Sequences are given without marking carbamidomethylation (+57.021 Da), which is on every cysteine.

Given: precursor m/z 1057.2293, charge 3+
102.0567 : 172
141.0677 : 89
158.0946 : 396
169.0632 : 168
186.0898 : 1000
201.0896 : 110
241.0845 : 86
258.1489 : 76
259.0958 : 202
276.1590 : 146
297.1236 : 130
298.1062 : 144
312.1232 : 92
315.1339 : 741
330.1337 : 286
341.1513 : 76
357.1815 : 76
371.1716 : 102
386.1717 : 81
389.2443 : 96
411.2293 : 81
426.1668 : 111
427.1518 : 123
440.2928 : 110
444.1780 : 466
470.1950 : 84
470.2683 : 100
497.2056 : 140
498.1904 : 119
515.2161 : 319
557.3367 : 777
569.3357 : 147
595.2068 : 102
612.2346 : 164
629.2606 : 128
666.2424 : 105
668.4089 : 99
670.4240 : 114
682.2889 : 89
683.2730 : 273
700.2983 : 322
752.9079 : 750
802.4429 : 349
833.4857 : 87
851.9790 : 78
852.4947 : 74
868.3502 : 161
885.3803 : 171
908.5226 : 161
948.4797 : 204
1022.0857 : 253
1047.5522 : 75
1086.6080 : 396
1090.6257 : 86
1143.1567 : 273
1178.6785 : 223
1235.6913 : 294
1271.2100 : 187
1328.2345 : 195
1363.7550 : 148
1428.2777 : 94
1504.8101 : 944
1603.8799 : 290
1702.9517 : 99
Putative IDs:
1) NAEEANANAIEGGILVVPTTDKEYLPAIEK	secure
Chemical formula: C139H225N35O49; Theoretical neutral mass: 3168.6190 Da; Explained intensity: 91%; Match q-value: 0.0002; From protein: Pyruvate kinase (pyk, A0AAW9JYQ7); Location: 496-525; Organism: Carnobacterium maltaromaticum; Measured neutral mass: 3168.666 Da; Residues whose order the peaks leave open: N1-A2, G12-I14, P18-D21, K22-E23, P26-A27, E29-K30
Annotation:
* 102.0567 = immonium E
* 158.0946 = a2
* 169.0632 = b2-NH3
* 186.0898 = b2
* 201.0896 = AE internal
* 241.0845 = EE-H2O internal
* 258.1489 = y2-H2O
* 259.0958 = EE internal
* 276.1590 = y2
* 297.1236 = b3-H2O
* 298.1062 = b3-NH3
* 312.1232 = AEE-H2O internal
* 315.1339 = b3
* 330.1337 = AEE internal
* 357.1815 = IEGG internal
* 371.1716 = ANAN internal
* 386.1717 = EANA internal
* 389.2443 = y3
* 411.2293 = PAIE internal
* 426.1668 = b4-H2O
* 427.1518 = b4-NH3
* 444.1780 = b4
* 497.2056 = b5-H2O
* 498.1904 = b5-NH3
* 515.2161 = b5
* 557.3367 = y5
* 612.2346 = b6-NH3
* 629.2606 = b6
* 670.4240 = y6
* 682.2889 = b7-H2O
* 683.2730 = b7-NH3
* 700.2983 = b7
* 752.9079 = y13++
* 802.4429 = y14++
* 833.4857 = y7
* 851.9790 = y15++
* 868.3502 = b9-NH3
* 885.3803 = b9
* 908.5226 = y16++
* 1022.0857 = y19++
* 1086.6080 = y20++
* 1090.6257 = y9
* 1143.1567 = y21++
* 1178.6785 = y22++
* 1235.6913 = y23++
* 1271.2100 = y24++
* 1328.2345 = y25++
* 1363.7550 = y26++
* 1428.2777 = y27++
* 1504.8101 = y13
* 1603.8799 = y14
* 1702.9517 = y15

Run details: The sample: material: bacterial cells; medium: meat simulation medium; time: exponential growth phase. The proteins underwent trypsin digestion. Instrument: Q Exactive HF-X, HCD.